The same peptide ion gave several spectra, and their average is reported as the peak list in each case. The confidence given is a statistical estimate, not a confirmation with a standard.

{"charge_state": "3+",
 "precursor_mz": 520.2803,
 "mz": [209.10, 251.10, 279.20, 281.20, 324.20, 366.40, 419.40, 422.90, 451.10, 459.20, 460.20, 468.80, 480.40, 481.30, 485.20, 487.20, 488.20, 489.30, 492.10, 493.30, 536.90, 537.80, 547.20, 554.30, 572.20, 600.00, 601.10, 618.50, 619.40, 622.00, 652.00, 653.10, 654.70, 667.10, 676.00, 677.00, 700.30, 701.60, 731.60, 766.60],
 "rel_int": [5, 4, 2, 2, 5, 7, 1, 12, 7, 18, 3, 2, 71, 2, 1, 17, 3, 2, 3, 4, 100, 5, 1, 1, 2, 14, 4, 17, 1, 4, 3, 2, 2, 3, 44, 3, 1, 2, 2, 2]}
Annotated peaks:
  536.90 y9++
  480.40 y8++
  676.00 y11++
  459.20 a4+
  618.50 y10++
  487.20 b4+
  600.00 b5+
  422.90 y7++
  366.40 y6++
  324.20 b3+
  209.10 b2+
  601.10 b5+ M+1
  488.20 b4+ M+1
  731.60 y6+
Candidate peptides:
#1 E(pyro)PDYLDIPAFLRK [99%]
Modified residues: cyclisation to pyroglutamate on E1; Chemical formula: C74H111N17O20; Intensity explained: 83%; Cleavages seen: 6 of 12; Protein: Cell division protein FtsZ (ftsZ, P0A9A6); Protein positions: 368-380; Species: Escherichia coli; Stretches of unproven order: E1-P2, P8-K13

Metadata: This one is from Escherichia coli. Tandem mass spectra were obtained by CID. Fragment tolerance: 0.5 m/z.